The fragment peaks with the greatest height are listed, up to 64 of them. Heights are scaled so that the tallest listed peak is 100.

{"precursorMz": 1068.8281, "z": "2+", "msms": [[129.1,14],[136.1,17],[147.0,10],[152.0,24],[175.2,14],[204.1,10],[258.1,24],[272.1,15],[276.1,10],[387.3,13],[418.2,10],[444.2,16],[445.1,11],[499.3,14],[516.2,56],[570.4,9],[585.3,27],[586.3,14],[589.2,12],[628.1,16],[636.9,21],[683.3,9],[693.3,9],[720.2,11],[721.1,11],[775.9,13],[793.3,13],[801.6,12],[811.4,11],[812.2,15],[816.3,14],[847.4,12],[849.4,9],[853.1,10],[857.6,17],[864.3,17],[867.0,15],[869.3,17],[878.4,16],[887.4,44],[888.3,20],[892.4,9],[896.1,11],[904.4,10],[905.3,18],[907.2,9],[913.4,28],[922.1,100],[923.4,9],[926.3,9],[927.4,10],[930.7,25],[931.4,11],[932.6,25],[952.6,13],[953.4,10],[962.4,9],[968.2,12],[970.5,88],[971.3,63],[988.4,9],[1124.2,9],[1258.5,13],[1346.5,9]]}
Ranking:
#1 DREDS[+79.9663]PERCS[+79.9663]DS[+79.9663]DEEK [99%]
Formula: C71H116N23O45P3S | Source protein: Clathrin interactor 1 (Clint1, Q99KN9) | Position in protein: 231-246 | Observed mass: 2135.642 Da
Identified fragments: 516.2: b4+, 585.3: b5-H3PO4+, 258.1: y2-H2O+, 272.1: b2+, 499.3: b4-NH3+, 586.3: b5-H3PO4+ isotope, 129.1: y1-H2O+, 589.2: y5-H3PO4+, 811.4: b7-H3PO4+ or y12++, 147.0: y1+, 276.1: y2+, 892.4: b7-NH3+, 683.3: b5+, 962.4: y15-H3PO4++

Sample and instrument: The sample was sourced from Mus musculus. The data come from Orbitrap Fusion Lumos. Low-resolution MS/MS; allow 0.5 m/z on fragment masses.